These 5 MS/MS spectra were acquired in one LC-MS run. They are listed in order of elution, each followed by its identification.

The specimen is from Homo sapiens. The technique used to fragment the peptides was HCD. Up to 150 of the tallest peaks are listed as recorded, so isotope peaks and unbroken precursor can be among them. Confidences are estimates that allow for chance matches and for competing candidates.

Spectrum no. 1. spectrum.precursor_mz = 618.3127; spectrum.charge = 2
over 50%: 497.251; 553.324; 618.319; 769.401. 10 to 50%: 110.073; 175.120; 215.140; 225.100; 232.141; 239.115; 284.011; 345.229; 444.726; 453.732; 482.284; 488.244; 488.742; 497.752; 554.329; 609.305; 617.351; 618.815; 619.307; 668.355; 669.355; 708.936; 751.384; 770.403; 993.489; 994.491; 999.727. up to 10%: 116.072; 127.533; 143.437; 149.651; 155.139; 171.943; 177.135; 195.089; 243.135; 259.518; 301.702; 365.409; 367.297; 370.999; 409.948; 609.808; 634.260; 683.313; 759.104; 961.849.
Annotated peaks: y1 175.120, y2 232.141, y3 345.229, y4 482.284, y5 553.324, y6 668.355, y7 769.401, y8++ 453.732, y9 993.489, y9++ 497.251, b2 243.135, b6 683.313, y7-H2O 751.384, y8-H2O++ 444.726, y9-H2O++ 488.244, a2 215.140, parent-H2O++ 609.305, int. SH 225.100, int. HT 239.115, immonium H 110.073, y9-H2O++ isotope 488.742, y9++ isotope 497.752, y5 isotope 554.329, parent-H2O++ isotope 609.808, y6 isotope 669.355, y7 isotope 770.403, y9 isotope 994.491
Peptide call: LESHTDAHLGR
Probability: 99%
Precursor mass error: +4.4 ppm
Bond coverage: 9 of 10
Organism: Homo sapiens

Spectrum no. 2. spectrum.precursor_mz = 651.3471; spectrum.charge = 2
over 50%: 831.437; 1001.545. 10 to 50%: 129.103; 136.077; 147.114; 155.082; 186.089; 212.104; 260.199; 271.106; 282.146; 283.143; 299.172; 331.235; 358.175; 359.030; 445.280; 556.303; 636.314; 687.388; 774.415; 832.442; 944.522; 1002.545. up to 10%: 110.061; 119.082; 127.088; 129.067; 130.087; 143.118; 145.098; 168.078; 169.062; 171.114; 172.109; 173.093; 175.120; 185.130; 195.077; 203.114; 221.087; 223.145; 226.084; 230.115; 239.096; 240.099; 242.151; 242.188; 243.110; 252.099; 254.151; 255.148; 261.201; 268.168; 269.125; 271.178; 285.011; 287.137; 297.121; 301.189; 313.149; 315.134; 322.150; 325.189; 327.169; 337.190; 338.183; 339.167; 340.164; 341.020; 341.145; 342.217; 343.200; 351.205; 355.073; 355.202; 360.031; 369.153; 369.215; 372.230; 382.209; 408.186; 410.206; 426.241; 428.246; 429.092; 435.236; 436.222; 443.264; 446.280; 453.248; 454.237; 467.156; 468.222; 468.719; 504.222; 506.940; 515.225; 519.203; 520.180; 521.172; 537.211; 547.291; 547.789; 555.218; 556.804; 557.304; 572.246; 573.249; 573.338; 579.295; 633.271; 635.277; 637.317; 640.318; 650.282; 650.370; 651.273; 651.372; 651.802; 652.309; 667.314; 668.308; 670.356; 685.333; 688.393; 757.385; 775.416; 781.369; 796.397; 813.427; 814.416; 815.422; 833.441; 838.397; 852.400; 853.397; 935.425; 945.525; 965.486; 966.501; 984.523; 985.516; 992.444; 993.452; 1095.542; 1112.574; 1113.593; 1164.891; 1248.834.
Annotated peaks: y1 147.114, y2 260.199, y3 331.235, y4 445.280, y5 573.338, y6 687.388, y7 774.415, y8 831.437, y9 944.522, y10 1001.545, b2 173.093, b4 358.175, y1-H2O 129.103, y1-NH3 130.087, y2-H2O 242.188, y6-NH3 670.356, y7-NH3 757.385, y8-H2O 813.427, y8-NH3 814.416, y10-NH3 984.523, y11-NH3 1112.574, b2-H2O 155.082, b3-H2O 283.143, b4-H2O 340.164, b4-NH3 341.145, b5-H2O 453.248, b5-NH3 454.237, a2 145.098, int. GL-CO 143.118, int. GL 171.114, int. AL 185.130, int. QG 186.089, int. TQ-H2O 212.104, int. TQ 230.115, int. NQ 243.110, int. TQG-H2O 269.125, int. TQG 287.137, int. QGL 299.172, y2 isotope 261.201, y4 isotope 446.280, y6 isotope 688.393, y7 isotope 775.416, y8-NH3 isotope 815.422, y8 isotope 832.442, y8 2nd isotope 833.441, y9 isotope 945.525, y10 isotope 1002.545
Peptide call: ATQGLGSNQNALK
Probability: 99%
Precursor mass error: +4.7 ppm
Bond coverage: 11 of 12
Organism: Homo sapiens

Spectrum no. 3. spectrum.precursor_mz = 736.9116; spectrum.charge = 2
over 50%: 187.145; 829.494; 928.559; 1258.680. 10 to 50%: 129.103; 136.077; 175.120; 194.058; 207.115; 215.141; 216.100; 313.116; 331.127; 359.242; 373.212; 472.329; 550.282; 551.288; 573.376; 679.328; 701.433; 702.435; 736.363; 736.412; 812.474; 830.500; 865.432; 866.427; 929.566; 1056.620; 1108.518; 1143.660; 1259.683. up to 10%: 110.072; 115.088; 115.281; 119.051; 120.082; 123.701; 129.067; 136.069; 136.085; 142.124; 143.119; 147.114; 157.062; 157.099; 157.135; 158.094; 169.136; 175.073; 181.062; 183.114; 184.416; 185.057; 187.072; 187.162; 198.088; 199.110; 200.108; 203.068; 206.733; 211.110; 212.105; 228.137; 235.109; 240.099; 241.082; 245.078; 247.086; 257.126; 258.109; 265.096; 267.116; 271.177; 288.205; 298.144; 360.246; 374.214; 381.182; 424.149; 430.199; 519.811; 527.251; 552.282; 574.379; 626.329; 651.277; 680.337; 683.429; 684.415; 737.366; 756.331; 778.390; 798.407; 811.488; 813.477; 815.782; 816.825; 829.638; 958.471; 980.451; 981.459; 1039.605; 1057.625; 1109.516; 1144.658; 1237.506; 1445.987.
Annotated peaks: y1 175.120, y2 288.205, y3 359.242, y4 472.329, y5 573.376, y6 701.433, y7 829.494, y8 928.559, y9 1056.620, y10 1143.660, y11 1258.680, b2 215.141, y1-NH3 158.094, y2-NH3 271.177, y6-H2O 683.429, y6-NH3 684.415, y7-H2O 811.488, y7-NH3 812.474, y9-NH3 1039.605, y9-H2O++ 519.811, b5-H2O 527.251, a2 187.145, int. N(+0.98)S-CO 175.073, int. N(+0.98)S-H2O 185.057, int. SQ-H2O 198.088, int. N(+0.98)S 203.068, int. SQ 216.100, int. QV 228.137, int. QQ 257.126, int. N(+0.98)SQ-H2O 313.116, int. N(+0.98)SQ 331.127, int. N(+0.98)SQV 430.199, y3 isotope 360.246, y5 isotope 574.379, y6 isotope 702.435, y7-NH3 isotope 813.477, y7 isotope 830.500, y8 isotope 929.566, y9 isotope 1057.625, y10 isotope 1144.658, y11 isotope 1259.683
Peptide call: TLN(+0.98)SQVQQTIALR
Probability: 99%
Precursor mass error: +6.2 ppm
Bond coverage: 11 of 12
Organism: Homo sapiens

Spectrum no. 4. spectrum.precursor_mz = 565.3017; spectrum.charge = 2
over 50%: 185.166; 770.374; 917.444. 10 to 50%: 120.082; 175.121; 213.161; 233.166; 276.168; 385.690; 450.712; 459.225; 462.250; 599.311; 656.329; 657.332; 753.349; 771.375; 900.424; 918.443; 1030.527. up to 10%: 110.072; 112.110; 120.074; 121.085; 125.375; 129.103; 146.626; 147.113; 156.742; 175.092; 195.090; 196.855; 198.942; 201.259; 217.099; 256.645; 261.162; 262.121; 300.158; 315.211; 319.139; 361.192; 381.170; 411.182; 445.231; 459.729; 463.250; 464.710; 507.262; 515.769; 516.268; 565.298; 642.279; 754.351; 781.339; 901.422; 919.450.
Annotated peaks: y1 175.121, y2 276.168, y3 462.250, y4 599.311, y4++ 300.158, y5 656.329, y6 770.374, y6++ 385.690, y7 917.444, y7++ 459.225, y8 1030.527, y8++ 515.769, b2 213.161, y6-NH3 753.349, y7-NH3 900.424, y7-NH3++ 450.712, a2 185.166, parent++ 565.298, int. GH 195.090, int. LF-CO 233.166, int. LF 261.162, int. FN 262.121, int. GHW 381.170, immonium H 110.072, immonium F 120.082, immonium F isotope 121.085, y7++ isotope 459.729, y3 isotope 463.250, y5 isotope 657.332, y6-NH3 isotope 754.351, y6 isotope 771.375, y7-NH3 isotope 901.422, y7 isotope 918.443, y7 2nd isotope 919.450
Peptide call: VLFNGHWTR
Probability: 99%
Precursor mass error: +5.3 ppm
Bond coverage: 8 of 8
Organism: Homo sapiens

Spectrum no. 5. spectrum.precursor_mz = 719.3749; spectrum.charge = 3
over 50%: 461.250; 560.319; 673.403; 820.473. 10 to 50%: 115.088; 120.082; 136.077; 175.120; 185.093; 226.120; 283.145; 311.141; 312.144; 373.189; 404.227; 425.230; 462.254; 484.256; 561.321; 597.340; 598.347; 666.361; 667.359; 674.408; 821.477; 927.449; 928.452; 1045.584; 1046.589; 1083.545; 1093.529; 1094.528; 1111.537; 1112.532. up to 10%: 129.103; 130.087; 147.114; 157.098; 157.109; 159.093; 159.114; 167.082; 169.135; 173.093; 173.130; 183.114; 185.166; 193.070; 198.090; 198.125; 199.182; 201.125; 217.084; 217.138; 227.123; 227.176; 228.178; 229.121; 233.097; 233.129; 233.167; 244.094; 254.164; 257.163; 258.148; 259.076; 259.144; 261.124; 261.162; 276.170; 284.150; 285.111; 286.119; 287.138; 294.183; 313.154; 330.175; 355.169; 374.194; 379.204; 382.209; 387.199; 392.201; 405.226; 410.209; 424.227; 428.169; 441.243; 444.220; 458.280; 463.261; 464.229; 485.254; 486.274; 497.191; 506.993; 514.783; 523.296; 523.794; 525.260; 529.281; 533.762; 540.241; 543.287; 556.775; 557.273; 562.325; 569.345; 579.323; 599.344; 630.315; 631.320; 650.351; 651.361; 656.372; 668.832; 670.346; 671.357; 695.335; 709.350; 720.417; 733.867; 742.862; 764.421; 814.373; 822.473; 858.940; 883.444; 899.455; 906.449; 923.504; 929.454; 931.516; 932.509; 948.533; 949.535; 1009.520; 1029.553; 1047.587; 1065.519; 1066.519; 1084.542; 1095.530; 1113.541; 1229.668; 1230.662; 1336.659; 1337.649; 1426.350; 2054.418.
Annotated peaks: y1 175.120, y2 276.170, y4 404.227, y5 461.250, y6 560.319, y7 673.403, y8 820.473, y9 948.533, y10 1045.584, y10++ 523.296, y12 1229.668, y1-H2O 157.109, y2-NH3 259.144, y3-NH3 330.175, y4-NH3 387.199, y5-NH3 444.220, y6-NH3 543.287, y7-NH3 656.372, y10-NH3++ 514.783, b9-NH3 1094.528, b12-NH3++ 733.867, int. VG-CO 129.103, int. VG 157.098, int. PS-H2O 167.082, int. AT 173.093, int. PS 185.093, int. PQ-CO 198.125, int. PQ 226.120, int. FI-CO 233.167, int. RP 254.164, int. FI 261.162, int. GGAT 287.138, int. SPQ 313.154, int. PQF 373.189, int. PSPQ 410.209, int. RPTE 484.256, int. PQFI 486.274, int. PSPQF 557.273, immonium F 120.082, int. PQ isotope 227.123, int. PQF isotope 374.194, y5 isotope 462.254, y5 2nd isotope 463.261, int. RPTE isotope 485.254, y10++ isotope 523.794, y6 isotope 561.321, y6 2nd isotope 562.325, y7 isotope 674.408, y8 isotope 821.477, y8 2nd isotope 822.473, y9 isotope 949.535, y10 isotope 1046.589, y10 2nd isotope 1047.587, b9-NH3 isotope 1095.530
Peptide call: (+42.01)-KRPTELC(+57.02)PSPQFIVGGATR
Probability: 90%
Precursor mass error: -8.3 ppm
Bond coverage: 10 of 18
Organism: Homo sapiens